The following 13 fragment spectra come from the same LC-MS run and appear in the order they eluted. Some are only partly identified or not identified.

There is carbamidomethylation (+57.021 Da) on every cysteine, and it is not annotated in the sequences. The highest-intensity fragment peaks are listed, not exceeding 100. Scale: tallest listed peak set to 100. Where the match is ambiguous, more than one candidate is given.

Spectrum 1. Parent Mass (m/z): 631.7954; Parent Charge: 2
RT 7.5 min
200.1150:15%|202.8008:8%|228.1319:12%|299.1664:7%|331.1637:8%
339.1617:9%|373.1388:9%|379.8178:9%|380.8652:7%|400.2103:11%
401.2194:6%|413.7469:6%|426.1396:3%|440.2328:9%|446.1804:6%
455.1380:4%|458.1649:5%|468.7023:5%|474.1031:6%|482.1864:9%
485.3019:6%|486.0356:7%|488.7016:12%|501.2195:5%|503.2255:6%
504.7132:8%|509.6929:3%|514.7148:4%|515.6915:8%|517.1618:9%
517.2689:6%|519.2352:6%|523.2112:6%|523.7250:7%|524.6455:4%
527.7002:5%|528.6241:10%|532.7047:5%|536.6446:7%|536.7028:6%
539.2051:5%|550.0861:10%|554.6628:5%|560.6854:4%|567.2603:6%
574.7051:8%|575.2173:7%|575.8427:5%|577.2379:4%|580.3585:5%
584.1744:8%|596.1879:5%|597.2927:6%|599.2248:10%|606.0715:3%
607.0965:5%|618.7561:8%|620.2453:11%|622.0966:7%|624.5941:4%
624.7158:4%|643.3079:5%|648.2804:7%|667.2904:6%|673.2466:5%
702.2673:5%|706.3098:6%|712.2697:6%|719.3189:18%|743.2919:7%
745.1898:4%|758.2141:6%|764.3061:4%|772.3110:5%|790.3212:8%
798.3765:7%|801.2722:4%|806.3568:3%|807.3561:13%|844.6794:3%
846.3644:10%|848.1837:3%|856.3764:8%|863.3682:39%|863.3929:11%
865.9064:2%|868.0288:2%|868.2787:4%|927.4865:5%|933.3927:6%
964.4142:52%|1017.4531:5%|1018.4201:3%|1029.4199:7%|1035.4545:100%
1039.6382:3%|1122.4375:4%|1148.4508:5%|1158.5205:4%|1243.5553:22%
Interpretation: NIATGSAENEEK
Confidence: very high
Runners-up: none
Chemical formula: C50H83N15O23; Precursor mass error: -1.9 ppm; Matched intensity: 33%; Bond coverage: 7 of 11; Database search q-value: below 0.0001; Order not fixed by the main ion series: N1-I2, N9-K12
What each peak is: 228.1319: b2 | 299.1664: b3 | 400.2103: b4 | 501.2195: y4-H2O | 519.2352: y4 | 597.2927: b7-H2O | 648.2804: y5 | 719.3189: y6 | 806.3568: y7 | 863.3682: y8 | 964.4142: y9 | 1017.4531: y10-H2O | 1018.4201: y10-NH3 | 1035.4545: y10

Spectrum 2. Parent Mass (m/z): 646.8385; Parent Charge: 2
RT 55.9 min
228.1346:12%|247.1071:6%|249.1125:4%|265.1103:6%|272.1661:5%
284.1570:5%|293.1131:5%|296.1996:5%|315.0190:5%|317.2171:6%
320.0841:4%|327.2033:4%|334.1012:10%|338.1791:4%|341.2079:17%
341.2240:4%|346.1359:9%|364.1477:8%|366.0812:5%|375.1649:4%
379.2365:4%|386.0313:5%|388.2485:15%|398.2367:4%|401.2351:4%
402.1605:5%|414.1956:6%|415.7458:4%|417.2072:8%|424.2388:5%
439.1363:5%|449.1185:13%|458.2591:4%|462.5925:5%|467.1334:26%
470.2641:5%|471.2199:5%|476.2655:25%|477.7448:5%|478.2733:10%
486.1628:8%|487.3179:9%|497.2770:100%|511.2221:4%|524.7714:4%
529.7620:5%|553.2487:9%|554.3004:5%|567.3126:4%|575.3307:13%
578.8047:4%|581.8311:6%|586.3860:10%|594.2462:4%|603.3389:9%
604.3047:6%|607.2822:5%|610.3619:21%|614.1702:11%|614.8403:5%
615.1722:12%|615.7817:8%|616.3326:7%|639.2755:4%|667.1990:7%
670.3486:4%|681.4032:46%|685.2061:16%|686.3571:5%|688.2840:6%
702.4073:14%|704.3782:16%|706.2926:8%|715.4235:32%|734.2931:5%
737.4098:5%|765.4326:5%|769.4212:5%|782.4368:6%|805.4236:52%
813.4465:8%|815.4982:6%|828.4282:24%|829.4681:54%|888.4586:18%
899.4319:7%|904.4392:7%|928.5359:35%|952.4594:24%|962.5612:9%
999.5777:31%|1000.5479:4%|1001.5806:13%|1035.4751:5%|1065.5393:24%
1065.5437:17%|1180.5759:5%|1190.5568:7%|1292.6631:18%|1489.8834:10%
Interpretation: LNLM[Oxidation]TEVSELK
Confidence: very high
Runners-up: none
Chemical formula: C55H97N13O20S; Precursor mass error: -5.3 ppm; Matched intensity: 19%; Bond coverage: 7 of 10; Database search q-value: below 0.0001; Order not fixed by the main ion series: L1-N2, E9-K11
What each peak is: 228.1346: b2 | 458.2591: y4-H2O | 471.2199: b4-NH3 | 476.2655: y4 | 575.3307: y5 | 614.8403: parent-CH4SO^2 | 704.3782: y6 | 805.4236: y7 | 888.4586: y8-CH4SO | 904.4392: b8 | 952.4594: y8 | 1065.5437: y9 | 1292.6631: parent
Likely co-fragmented peptide: EYAVNEVVAGIK [z=2] - 293.1131: b2 | 317.2171: y3 | 364.1477: b3 | 487.3179: y5 | 586.3860: y6 | 829.4681: y8 | 928.5359: y9 | 999.5777: y10

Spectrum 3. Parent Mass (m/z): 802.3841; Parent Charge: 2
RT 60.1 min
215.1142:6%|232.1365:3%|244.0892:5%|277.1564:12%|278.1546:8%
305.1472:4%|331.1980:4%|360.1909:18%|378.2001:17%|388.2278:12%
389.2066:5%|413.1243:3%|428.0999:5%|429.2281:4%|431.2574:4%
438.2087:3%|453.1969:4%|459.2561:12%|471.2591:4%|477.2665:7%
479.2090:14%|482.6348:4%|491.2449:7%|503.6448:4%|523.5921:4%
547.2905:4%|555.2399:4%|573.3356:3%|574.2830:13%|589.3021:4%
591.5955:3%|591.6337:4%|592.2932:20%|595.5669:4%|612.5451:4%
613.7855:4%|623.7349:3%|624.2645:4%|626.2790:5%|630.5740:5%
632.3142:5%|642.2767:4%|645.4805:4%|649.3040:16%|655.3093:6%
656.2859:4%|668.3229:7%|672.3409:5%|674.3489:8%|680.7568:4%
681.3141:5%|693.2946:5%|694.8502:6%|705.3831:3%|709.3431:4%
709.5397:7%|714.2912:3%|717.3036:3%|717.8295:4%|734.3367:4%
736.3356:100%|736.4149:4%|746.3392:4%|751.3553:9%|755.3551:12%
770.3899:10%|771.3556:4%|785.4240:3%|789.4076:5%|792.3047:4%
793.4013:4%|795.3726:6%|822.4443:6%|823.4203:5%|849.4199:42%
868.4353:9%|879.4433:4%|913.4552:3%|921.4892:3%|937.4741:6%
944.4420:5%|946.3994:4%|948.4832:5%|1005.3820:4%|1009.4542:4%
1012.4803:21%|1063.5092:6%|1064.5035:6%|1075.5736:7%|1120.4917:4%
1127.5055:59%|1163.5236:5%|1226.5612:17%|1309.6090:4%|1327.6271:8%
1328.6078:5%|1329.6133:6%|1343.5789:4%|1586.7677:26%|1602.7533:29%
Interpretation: LYTVDYLSNM[Oxidation]VGGR
Confidence: very high
Runners-up: none
Chemical formula: C70H110N18O23S; Precursor mass error: -10.9 ppm; Matched intensity: 54%; Bond coverage: 9 of 13; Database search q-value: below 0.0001; Order not fixed by the main ion series: L1-Y2, N9-M10, V11-G12, G13-R14
What each peak is: 215.1142: y2-NH3 | 232.1365: y2 | 277.1564: b2 | 360.1909: b3-H2O | 378.2001: b3 | 388.2278: y4 | 459.2561: b4-H2O | 477.2665: b4 | 479.2090: int YTVD | 491.2449: int VDYL | 574.2830: b5-H2O | 592.2932: b5 | 613.7855: y11^2 | 649.3040: y6 | 655.3093: y12-H2O^2 | 672.3409: y7-CH4SO | 736.3356: y7 | 755.3551: b6 | 770.3899: parent-CH4SO^2 | 785.4240: y8-CH4SO | 849.4199: y8 | 868.4353: b7 | 948.4832: y9-CH4SO | 1012.4803: y9 | 1063.5092: y10-CH4SO | 1064.5035: y10-CH4SO M+1 | 1127.5055: y10 | 1309.6090: y12-H2O | 1327.6271: y12

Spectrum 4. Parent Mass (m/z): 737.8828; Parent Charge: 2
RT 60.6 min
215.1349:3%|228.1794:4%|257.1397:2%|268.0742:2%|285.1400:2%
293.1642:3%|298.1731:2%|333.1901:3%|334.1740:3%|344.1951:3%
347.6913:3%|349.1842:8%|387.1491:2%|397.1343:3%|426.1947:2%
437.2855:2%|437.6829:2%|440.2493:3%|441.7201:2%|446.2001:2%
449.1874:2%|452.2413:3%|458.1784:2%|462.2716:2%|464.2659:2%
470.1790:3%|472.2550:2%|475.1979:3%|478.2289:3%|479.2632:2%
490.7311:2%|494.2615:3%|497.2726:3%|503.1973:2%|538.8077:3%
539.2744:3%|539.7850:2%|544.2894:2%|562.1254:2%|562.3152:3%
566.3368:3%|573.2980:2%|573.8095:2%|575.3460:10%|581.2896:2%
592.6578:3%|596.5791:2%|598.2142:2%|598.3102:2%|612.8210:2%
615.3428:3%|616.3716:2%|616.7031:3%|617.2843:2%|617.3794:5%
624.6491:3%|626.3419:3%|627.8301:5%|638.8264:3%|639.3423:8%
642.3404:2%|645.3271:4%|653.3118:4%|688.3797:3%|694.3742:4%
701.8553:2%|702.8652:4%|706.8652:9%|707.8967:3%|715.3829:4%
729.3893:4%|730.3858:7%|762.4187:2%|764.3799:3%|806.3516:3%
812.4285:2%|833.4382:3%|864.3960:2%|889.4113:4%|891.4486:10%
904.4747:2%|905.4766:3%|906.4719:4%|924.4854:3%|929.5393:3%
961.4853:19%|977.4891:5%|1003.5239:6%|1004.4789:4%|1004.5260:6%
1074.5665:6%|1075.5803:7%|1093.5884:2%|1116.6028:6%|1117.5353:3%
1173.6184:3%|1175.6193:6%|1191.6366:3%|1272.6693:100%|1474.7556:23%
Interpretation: TTPTLGAEELLSSR
Confidence: very high
Runners-up: none
Chemical formula: C62H107N17O24; Precursor mass error: -11.1 ppm; Matched intensity: 42%; Bond coverage: 9 of 13; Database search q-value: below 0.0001; Order not fixed by the main ion series: S12-R14
What each peak is: 349.1842: y3 | 387.1491: int GAEE | 440.2493: int PTLGA | 462.2716: y4 | 575.3460: y5 | 627.8301: y12-H2O^2 | 642.3404: b7 | 729.3893: parent-NH3^2 | 833.4382: y7 | 904.4747: y8 | 961.4853: y9 | 1074.5665: y10 | 1175.6193: y11 | 1272.6693: y12 | 1474.7556: parent

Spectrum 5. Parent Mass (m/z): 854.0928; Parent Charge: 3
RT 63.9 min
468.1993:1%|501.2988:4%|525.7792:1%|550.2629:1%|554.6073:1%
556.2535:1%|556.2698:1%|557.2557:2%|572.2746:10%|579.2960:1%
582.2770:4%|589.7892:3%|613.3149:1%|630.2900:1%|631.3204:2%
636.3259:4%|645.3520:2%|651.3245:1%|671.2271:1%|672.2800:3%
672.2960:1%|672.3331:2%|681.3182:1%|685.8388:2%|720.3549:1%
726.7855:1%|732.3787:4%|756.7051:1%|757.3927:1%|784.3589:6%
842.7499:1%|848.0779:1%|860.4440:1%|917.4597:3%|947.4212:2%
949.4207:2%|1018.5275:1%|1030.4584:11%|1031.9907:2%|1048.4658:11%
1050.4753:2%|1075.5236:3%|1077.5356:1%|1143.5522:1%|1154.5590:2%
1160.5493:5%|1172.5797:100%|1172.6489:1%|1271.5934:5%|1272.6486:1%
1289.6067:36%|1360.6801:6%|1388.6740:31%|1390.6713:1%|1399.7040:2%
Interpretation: AHM[Oxidation]VTLDYTLQVPGTGQSGSPGLSK
Confidence: very high
Runners-up: none
Chemical formula: C110H178N30O38S; Precursor mass error: -2.9 ppm; Matched intensity: 83%; Bond coverage: 13 of 24; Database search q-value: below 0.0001; Order not fixed by the main ion series: A1-T5, L6-D7, G14-T15, G19-S20, P21-K25
What each peak is: 501.2988: y5 | 556.2535: b5 | 572.2746: b10-H2O^2 | 636.3259: y14^2 | 645.3520: y7 | 651.3245: b6-H2O | 685.8388: b12-H2O^2 | 732.3787: y8 | 784.3589: b7 | 848.0779: parent-H2O^3 | 860.4440: y9 | 917.4597: y10 | 947.4212: b8 | 1030.4584: b9-H2O | 1048.4658: b9 | 1075.5236: y12 | 1154.5590: y13-H2O | 1172.5797: y13 | 1271.5934: b11-H2O | 1289.6067: b11 | 1360.6801: a12 | 1388.6740: b12 | 1399.7040: y15

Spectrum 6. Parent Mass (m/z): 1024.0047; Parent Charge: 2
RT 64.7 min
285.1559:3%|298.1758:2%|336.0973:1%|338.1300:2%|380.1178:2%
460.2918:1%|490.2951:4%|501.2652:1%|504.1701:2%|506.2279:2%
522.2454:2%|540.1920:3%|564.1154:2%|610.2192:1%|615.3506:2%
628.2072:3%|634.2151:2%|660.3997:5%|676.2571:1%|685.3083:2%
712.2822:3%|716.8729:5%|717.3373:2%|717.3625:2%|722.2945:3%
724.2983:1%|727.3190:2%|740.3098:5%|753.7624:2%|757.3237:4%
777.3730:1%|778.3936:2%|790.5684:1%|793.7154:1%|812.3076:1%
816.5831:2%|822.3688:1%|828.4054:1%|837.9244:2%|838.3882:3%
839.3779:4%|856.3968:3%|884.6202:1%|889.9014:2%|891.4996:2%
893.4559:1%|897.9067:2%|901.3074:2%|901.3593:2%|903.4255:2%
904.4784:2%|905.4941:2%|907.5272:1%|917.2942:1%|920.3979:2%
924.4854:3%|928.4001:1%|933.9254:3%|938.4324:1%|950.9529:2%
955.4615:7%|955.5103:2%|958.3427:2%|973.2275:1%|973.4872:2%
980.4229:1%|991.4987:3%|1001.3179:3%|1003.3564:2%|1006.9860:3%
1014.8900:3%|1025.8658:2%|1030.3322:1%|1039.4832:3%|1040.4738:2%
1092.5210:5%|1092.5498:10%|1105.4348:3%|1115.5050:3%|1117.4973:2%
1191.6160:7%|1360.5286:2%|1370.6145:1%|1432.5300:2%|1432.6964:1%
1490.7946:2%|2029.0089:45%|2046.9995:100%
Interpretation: QPESDSLVVTSEDGITTIR
Confidence: high
Runners-up: none
Chemical formula: C85H143N23O35; Precursor mass error: -8.2 ppm; Matched intensity: 49%; Bond coverage: 8 of 18; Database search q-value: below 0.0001; Order not fixed by the main ion series: Q1-D5, S6-L7, E12-D13, G14-I15, T16-R19
What each peak is: 338.1300: b3-NH3 | 490.2951: y4 | 540.1920: b5-NH3 | 660.3997: y6 | 740.3098: b7-NH3 | 757.3237: b7 | 828.4054: a8 | 837.9244: y16-H2O^2 | 838.3882: b8-H2O | 839.3779: b8-NH3 | 856.3968: b8 | 904.4784: y8 | 938.4324: b9-NH3 | 955.4615: b9 | 973.4872: y9-H2O | 991.4987: y9 | 1039.4832: b10-NH3 | 1092.5498: y10 | 1191.6160: y11 | 1490.7946: y14 | 2046.9995: parent

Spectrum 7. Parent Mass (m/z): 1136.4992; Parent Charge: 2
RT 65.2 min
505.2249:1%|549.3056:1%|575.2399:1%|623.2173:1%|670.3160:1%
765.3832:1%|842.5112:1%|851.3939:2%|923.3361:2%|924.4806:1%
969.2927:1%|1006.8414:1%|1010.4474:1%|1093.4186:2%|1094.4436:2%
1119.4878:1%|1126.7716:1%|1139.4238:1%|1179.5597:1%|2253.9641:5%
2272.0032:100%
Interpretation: YEGSGEDGGAAVQSLYIANHAY
Confidence: low
Runners-up: none
What each peak is: 851.3939: y7 | 923.3361: b10 | 1010.4474: b20^2 | 1179.5597: y10 | 2272.0032: parent

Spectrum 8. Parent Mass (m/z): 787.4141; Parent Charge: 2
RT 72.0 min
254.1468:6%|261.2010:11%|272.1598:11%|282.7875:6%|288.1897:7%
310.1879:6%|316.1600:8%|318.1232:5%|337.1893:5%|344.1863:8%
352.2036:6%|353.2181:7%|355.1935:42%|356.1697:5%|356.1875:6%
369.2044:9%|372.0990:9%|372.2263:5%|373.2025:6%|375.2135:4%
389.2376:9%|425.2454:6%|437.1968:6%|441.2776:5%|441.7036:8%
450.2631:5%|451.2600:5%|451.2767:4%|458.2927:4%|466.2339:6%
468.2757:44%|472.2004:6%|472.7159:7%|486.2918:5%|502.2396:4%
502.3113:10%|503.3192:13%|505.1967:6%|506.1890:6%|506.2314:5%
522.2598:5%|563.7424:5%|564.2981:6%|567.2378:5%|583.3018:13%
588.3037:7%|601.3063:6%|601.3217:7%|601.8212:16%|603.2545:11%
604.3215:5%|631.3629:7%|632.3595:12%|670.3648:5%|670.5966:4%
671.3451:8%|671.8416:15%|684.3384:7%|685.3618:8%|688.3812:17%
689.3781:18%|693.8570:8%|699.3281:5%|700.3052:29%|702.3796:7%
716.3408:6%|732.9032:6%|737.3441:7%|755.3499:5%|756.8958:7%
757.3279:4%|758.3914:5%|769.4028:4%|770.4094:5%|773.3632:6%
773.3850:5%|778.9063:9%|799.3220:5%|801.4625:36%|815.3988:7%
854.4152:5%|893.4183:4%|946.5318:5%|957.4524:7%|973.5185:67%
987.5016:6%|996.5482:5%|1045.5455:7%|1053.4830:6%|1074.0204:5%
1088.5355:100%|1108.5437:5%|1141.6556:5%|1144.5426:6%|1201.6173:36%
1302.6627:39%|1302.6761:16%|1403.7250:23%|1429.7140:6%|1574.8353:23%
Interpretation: AVTTIDGDLGELELK
Confidence: very high
Runners-up: none
Chemical formula: C68H116N16O26; Precursor mass error: -7.0 ppm; Matched intensity: 46%; Bond coverage: 9 of 14; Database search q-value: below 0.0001; Order not fixed by the main ion series: A1-V2, G7-D8, E11-L12, E13-K15
What each peak is: 254.1468: b3-H2O | 272.1598: b3 | 355.1935: b4-H2O | 373.2025: b4 | 389.2376: y3 | 458.2927: a5 | 468.2757: b5-H2O | 486.2918: b5 | 583.3018: b6-H2O | 601.3217: b6 | 631.3629: y5 | 670.3648: y6-H2O | 688.3812: y6 | 693.8570: y13-NH3^2 | 702.3796: y13^2 | 755.3499: b8-H2O | 773.3632: b8 | 778.9063: parent-NH3^2 | 801.4625: y7 | 973.5185: y9 | 1088.5355: y10 | 1201.6173: y11 | 1302.6761: y12 | 1403.7250: y13

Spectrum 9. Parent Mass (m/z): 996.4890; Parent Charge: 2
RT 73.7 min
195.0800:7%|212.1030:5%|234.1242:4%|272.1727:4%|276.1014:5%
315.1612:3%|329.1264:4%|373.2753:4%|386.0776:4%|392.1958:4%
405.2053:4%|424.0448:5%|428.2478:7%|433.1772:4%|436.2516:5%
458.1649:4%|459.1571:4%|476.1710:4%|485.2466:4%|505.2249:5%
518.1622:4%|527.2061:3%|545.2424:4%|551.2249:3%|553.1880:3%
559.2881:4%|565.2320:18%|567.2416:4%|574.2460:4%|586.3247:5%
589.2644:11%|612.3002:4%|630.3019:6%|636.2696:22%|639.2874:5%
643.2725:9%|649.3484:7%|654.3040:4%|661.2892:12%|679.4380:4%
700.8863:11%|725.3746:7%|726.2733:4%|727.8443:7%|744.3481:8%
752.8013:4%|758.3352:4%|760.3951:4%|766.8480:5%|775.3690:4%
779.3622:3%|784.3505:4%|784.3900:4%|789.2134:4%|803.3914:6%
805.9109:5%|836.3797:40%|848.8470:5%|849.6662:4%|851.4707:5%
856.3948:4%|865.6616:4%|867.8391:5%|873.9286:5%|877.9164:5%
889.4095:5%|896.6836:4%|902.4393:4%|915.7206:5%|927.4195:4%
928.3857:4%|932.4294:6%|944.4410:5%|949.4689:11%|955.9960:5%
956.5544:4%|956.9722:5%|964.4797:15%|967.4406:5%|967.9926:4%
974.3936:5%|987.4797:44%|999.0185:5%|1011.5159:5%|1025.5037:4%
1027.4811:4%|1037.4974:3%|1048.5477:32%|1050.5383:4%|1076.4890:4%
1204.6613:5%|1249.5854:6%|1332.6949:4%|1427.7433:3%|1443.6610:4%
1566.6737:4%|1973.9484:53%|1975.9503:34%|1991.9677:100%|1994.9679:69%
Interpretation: QM[Oxidation]AEIAVNAVLTVADM[Oxidation]QR
Confidence: high
Runners-up: none
Chemical formula: C82H142N24O29S2; Precursor mass error: -9.1 ppm; Matched intensity: 40%; Bond coverage: 9 of 17; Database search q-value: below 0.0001; Order not fixed by the main ion series: Q1-M2, A3-E4, V7-A9, T12-V13, D15-R18
What each peak is: 212.1030: b2-CH4SO | 276.1014: b2 | 329.1264: b3-H2O | 433.1772: y3-NH3 | 458.1649: b4-H2O | 459.1571: b4-NH3 | 476.1710: b4 | 565.2320: y4 | 589.2644: b5 | 636.2696: y5 | 643.2725: b6-NH3 | 836.3797: y7 | 856.3948: b8-NH3 | 927.4195: b9-NH3 | 932.4294: y8-NH3 | 944.4410: b9 | 949.4689: y8 | 987.4797: parent-H2O^2 | 1025.5037: b10-H2O | 1048.5477: y9 | 1332.6949: y12 | 1427.7433: b14 | 1991.9677: parent

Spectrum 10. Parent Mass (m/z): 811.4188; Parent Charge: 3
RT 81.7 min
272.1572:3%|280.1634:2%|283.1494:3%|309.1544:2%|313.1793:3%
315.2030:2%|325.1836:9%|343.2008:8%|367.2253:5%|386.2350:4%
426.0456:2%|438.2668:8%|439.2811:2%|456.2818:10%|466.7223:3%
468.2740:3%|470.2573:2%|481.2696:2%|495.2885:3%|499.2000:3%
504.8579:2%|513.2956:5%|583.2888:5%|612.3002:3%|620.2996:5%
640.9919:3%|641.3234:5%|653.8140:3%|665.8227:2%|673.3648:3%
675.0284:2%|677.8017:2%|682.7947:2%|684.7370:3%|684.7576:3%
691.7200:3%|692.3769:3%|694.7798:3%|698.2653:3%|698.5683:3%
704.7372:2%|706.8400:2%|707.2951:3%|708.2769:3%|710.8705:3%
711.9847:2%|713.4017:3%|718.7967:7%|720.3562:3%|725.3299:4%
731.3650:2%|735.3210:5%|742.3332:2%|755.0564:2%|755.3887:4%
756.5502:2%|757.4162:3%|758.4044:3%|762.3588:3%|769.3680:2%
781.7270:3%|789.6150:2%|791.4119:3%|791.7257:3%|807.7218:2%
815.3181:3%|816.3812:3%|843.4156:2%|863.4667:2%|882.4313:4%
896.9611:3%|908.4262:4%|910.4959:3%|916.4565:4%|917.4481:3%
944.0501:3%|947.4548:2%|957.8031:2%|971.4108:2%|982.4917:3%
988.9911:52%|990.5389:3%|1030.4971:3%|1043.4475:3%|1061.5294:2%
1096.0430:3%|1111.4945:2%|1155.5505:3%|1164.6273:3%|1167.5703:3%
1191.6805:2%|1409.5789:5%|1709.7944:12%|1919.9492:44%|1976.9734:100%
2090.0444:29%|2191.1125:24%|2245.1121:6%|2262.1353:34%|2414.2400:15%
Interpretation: AVATLGPISVAVDAHNPSFQFYK
Confidence: high
Runners-up: none
Chemical formula: C113H170N28O32; Precursor mass error: -7.8 ppm; Matched intensity: 60%; Bond coverage: 10 of 22; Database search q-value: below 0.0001; Order not fixed by the main ion series: A1-V2, P7-I8, S9-V10, A11-A14, P17-K23
What each peak is: 272.1572: int VAT | 315.2030: a4 | 325.1836: b4-H2O | 343.2008: b4 | 438.2668: b5-H2O | 456.2818: b5 | 495.2885: b6-H2O | 513.2956: b6 | 762.3588: y13^2 | 916.4565: y7 | 988.9911: y18^2 | 1030.4971: y8 | 1096.0430: y20^2 | 1167.5703: y9 | 1709.7944: y15 | 1919.9492: y17 | 1976.9734: y18 | 2090.0444: y19 | 2191.1125: y20 | 2245.1121: y21-NH3 | 2262.1353: y21

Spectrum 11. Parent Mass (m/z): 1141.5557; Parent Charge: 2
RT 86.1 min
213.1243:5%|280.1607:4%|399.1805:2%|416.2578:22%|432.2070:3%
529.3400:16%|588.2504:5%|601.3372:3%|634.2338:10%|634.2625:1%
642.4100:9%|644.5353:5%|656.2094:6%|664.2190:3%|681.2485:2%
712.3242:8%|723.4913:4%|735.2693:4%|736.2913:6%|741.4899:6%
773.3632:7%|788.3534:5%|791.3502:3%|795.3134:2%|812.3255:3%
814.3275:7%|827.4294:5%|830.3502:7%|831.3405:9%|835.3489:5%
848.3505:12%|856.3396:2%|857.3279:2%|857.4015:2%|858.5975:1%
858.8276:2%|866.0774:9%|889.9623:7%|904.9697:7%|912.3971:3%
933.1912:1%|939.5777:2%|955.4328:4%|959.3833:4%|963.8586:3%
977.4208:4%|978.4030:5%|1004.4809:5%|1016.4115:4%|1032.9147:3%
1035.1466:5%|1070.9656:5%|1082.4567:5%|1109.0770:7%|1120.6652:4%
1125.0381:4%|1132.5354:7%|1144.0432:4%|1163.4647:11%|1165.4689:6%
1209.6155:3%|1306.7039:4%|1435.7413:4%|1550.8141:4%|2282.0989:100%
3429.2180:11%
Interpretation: STDSDQTIEGEYNTVLLAIGR
Confidence: high
Runners-up: none
Chemical formula: C96H156N26O38; Precursor mass error: -4.6 ppm; Matched intensity: 49%; Bond coverage: 8 of 20; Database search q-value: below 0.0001; Order not fixed by the main ion series: S1-Q6, G10-E11, Y12-T14, V15-L16, A18-R21
What each peak is: 416.2578: y4 | 529.3400: y5 | 634.2338: b6 | 735.2693: b7 | 741.4899: y7 | 830.3502: b8-H2O | 831.3405: b8-NH3 | 848.3505: b8 | 939.5777: y9-NH3 | 959.3833: b9-H2O | 977.4208: b9 | 1016.4115: b10-H2O | 1132.5354: parent-H2O^2 | 1163.4647: b11 | 2282.0989: parent

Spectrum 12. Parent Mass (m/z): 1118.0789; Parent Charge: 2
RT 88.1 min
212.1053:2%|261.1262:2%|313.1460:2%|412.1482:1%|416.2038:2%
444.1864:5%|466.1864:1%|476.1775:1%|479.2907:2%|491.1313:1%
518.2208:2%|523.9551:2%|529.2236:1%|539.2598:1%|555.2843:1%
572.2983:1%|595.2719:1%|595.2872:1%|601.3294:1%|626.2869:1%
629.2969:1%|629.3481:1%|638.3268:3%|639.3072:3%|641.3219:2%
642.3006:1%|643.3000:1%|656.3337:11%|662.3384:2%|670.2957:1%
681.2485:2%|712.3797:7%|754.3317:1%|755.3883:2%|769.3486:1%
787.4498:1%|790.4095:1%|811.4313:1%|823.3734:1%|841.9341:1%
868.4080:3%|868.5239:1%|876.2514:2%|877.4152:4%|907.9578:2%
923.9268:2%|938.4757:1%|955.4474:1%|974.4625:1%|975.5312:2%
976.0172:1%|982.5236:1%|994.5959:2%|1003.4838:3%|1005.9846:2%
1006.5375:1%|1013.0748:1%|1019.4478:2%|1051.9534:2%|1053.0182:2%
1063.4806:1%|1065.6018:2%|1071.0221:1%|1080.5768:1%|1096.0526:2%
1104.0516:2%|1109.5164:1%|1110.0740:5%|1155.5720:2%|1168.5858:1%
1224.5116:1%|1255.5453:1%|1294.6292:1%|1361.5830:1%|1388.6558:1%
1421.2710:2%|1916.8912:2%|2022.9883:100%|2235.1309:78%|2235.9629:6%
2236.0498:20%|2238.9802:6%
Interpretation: LVPNMTPEVVSEQVTSYLTK
Confidence: low
Runners-up: none
What each peak is: 444.1864: int PNMT | 555.2843: b5 | 638.3268: b6-H2O | 639.3072: b6-NH3 | 656.3337: b6 | 712.3797: y6 | 790.4095: y14^2 | 1003.4838: y18-NH3^2 | 1053.0182: y19-NH3^2 | 1080.5768: b10 | 1155.5720: y10 | 2022.9883: y18 | 2235.1309: parent

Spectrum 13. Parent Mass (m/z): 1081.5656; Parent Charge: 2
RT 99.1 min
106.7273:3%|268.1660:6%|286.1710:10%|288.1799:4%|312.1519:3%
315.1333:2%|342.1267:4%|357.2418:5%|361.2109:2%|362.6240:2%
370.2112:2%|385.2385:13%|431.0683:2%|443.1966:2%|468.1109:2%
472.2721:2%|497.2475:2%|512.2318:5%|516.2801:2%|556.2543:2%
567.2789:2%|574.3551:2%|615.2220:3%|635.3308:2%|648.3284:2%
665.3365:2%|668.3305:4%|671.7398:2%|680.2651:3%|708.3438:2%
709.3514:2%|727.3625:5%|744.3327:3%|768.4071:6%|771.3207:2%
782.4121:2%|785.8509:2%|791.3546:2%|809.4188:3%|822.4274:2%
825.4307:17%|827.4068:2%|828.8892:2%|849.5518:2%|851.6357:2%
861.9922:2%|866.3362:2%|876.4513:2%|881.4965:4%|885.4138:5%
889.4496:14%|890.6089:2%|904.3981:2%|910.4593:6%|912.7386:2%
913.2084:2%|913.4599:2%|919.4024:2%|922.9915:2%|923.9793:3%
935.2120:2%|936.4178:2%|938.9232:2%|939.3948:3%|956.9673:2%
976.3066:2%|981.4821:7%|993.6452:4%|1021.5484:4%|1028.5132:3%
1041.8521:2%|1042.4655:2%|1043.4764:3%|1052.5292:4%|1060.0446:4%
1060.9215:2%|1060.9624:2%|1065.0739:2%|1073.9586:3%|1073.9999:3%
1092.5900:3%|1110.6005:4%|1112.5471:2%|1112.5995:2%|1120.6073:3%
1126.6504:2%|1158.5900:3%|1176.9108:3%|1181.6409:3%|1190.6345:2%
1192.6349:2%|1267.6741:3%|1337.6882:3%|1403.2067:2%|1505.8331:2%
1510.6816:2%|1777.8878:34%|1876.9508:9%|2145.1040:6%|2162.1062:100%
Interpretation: VSVVPDEVATIAAEITAFSSR
Confidence: high
Runners-up: none
Chemical formula: C95H156N24O33; Precursor mass error: -4.6 ppm; Matched intensity: 55%; Bond coverage: 8 of 20; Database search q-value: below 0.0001; Order not fixed by the main ion series: V1-V3, P5-V8, A9-I11, E14-I15, A17-R21
What each peak is: 268.1660: b3-H2O | 286.1710: b3 | 312.1519: int VPD | 342.1267: int PDE | 385.2385: b4 | 512.2318: int PDEVA | 567.2789: y5 | 668.3305: y6 | 708.3438: b7-H2O | 825.4307: b8 | 889.4496: y17^2 | 910.4593: y8 | 981.4821: y9 | 1052.5292: y10 | 1092.5900: b11-H2O | 1110.6005: b11 | 1181.6409: b12 | 1337.6882: y13 | 1777.8878: y17 | 1876.9508: y18 | 2162.1062: parent

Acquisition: Organism: Bos taurus. Enzyme: trypsin. The mass spectrometer was timsTOF Pro.